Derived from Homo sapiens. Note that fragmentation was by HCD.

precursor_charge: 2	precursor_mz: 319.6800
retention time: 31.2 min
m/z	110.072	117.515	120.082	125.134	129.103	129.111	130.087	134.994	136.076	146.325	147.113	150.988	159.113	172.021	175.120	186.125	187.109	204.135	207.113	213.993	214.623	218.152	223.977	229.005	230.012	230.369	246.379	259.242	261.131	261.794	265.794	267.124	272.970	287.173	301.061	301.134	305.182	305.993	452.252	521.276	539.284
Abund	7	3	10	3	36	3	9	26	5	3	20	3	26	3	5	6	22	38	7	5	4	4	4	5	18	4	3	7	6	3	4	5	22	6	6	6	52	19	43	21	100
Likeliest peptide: VSFTGK
Confidence in the match: secure, 99%
PTMs: none | Calculated monoisotopic mass: 637.3435 Da | Explained intensity: 67% | Neutral mass: 637.345 Da | Stretches of unproven order: none
Ion assignments:
539.28 → y5+
305.18 → y3+
452.25 → y4+
204.14 → y2+
129.10 → y1-H2O+
159.11 → a2+
187.11 → b2+
521.28 → y5-H2O+
147.11 → y1+
120.08 → imm. F
130.09 → y1-NH3+
287.17 → y3-H2O+
186.13 → y2-H2O+